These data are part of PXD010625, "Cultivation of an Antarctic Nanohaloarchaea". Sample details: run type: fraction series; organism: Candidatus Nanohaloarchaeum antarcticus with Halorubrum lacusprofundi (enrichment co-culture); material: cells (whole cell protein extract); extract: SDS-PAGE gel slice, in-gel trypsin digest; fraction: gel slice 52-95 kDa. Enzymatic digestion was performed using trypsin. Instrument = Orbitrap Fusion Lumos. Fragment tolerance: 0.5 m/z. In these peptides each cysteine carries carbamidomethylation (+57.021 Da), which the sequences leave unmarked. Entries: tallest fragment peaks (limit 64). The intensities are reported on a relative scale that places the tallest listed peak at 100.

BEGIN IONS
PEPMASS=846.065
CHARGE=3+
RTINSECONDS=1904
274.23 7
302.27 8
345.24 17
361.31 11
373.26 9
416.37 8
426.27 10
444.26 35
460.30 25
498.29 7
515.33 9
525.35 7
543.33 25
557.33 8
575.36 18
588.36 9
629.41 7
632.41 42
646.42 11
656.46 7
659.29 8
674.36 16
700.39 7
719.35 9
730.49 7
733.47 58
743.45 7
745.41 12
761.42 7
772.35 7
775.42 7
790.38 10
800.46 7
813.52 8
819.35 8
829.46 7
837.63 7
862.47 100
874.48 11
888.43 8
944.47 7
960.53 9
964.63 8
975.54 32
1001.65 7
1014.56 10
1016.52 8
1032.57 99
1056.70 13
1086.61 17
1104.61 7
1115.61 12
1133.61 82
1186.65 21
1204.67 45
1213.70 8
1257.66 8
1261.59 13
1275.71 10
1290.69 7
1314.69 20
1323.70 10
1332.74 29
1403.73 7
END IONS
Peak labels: b3 (302.27) | a4 (345.24) | y3 (361.31) | b4 (373.26) | b5-H2O (426.27) | b5 (444.26) | y4 (460.30) | a6 (515.33) | b6-H2O (525.35) | b6 (543.33) | y5-H2O (557.33) | y5 (575.36) | y13-H2O^2+ (629.41) | y6 (632.41) | a7 (646.42) | b7-H2O (656.46) | b7 (674.36) | y7 (733.47) | b8 (745.41) | b18-H2O^2+ (772.35) | y8 (862.47) | b9 (874.48) | y9 (975.54) | y10-H2O (1014.56) | y10 (1032.57) | y11-H2O or b12-H2O (1115.61) | y11 (1133.61) | y12-H2O (1186.65) | y12 (1204.67) | y13-H2O (1257.66) | b14 (1261.59) | y13 (1275.71) | y14-H2O or b15-H2O (1314.69) | y14 (1332.74)
Best hit: VSDAAVMAESDGAGAATGIETGDVSVR
ID confidence: 0.99
PTMs: none
Formula: C102H170N30O43S
Matched intensity: 77%
Bonds covered: 19 of 26
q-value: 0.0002
Neutral mass: 2535.173 Da